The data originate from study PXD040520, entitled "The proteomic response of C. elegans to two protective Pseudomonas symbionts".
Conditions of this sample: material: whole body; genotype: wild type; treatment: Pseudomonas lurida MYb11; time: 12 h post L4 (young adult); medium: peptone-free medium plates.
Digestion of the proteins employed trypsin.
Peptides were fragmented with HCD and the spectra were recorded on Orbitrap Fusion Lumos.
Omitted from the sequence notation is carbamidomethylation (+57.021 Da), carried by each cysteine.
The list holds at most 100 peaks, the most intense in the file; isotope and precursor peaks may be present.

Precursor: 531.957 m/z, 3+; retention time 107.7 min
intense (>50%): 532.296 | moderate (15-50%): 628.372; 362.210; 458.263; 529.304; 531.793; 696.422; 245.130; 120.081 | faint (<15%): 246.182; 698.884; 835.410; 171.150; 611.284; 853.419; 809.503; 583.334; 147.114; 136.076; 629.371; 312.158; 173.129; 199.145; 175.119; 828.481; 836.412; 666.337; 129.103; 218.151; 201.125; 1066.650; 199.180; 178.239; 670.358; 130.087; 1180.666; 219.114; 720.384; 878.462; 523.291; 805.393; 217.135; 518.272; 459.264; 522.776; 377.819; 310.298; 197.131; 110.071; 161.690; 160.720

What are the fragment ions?
147.11 y1 +K, 246.18 y2 +V, 458.26 y4 +PD, 529.30 y5 +A, 628.37 y6 +V, 828.48 y8 +SI, 518.27 b4, 853.42 b7 +FTS, 129.10 y1-H2O, 130.09 y1-NH3, 835.41 b7-H2O, 666.34 b12-NH3 2+, 173.13 int(SI-CO), 201.13 int(SI), 312.16 int(PDV), 362.21 int(IFT), 120.08 immonium F, 459.26 y4 isotope, 629.37 y6 isotope, 836.41 b7-H2O isotope

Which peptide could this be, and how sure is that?
  M[Oxidation]KEIFTSIVAPDVK [99%]

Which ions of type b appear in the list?
b4 and b7.

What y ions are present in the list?
y1, y2, y4, y5, y6 and y8.